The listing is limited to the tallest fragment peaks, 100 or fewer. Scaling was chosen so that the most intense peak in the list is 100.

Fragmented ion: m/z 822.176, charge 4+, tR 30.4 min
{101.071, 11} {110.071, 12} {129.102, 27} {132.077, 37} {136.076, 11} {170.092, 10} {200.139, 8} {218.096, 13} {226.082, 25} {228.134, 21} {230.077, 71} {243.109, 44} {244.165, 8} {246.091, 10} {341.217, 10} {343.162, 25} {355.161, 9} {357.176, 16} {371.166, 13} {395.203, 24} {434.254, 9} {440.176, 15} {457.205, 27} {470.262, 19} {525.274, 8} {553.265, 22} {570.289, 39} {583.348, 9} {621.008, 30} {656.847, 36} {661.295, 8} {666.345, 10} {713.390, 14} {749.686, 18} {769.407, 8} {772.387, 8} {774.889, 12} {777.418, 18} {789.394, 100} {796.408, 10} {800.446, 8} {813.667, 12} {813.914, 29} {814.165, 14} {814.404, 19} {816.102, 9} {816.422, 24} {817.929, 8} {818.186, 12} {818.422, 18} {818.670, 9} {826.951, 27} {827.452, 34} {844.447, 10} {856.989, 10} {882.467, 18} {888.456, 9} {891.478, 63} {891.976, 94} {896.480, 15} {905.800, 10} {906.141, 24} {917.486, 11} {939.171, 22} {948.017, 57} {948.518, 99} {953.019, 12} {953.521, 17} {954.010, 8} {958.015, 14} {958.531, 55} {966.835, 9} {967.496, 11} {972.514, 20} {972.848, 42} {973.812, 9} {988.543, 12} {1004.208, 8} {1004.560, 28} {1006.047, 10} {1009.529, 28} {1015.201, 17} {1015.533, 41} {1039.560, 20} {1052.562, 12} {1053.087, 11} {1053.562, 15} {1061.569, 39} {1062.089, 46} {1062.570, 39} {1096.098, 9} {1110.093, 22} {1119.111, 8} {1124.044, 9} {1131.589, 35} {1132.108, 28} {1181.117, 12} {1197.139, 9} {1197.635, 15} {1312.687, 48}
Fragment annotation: 789.394 is y6 | 243.109 is b2 | 972.848 is y25^3+i | 1015.533 is y26^3+i | 1131.589 is y19^2 | 129.102 is y1-H2O | 226.082 is b2-NH3 | 395.203 is y6^2 | 906.141 is y23^3+i | 553.265 is b5-H2O | 972.514 is y25^3 | 1039.560 is y17^2 | 1015.201 is y26^3 | 1197.635 is y20^2+i | 958.015 is y16^2 | 371.166 is b3 | 818.186 is parent-NH3^4+i | 110.071 is immonium H | 101.071 is immonium Q | 136.076 is immonium Y | 905.800 is y23^3 | 856.989 is y14^2 | 1096.098 is y18^2 | 434.254 is y3 | 1197.139 is y20^2 | 888.456 is y7 | 800.446 is y13^2 | 817.929 is parent-NH3^4
Likeliest peptide: NQQTVANHMAIYSDLKVLKDQVPEEMRK [0.90]
PTMs: none; Formula: C141H233N41O45S2; Theoretical neutral mass: 3284.6646 Da; Matched intensity: 27%; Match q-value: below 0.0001; Protein match: Sulfatase (Amuc_1074, B2UR15); Residues: 244-271; Species: Akkermansia muciniphila; Neutral mass: 3284.675 Da; Order not shown by the fragments: N1-Q2, T4-V5, A6-H8, S13-D14, K16-Q21, P23-E25, M26-K28
Another precursor seems to contribute: DNLNLIEVQIPAADPAKREETK/3 at m/z 822.10, with 230.077 is b2 | 343.162 is b3 | 457.205 is b4 | 570.289 is b5 | 958.531 is y8 | 1312.687 is y12

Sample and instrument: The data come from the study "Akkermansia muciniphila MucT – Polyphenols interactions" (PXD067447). The biological material was derived from Akkermansia muciniphila ATCC BAA-835. Sample conditions: strain: MucT (ATCC BAA-835); material: cells; medium: basal medium; treatment: vehicle control; time: 12 h. Digestion was done with trypsin. Acquired on Orbitrap Exploris 480 with HCD.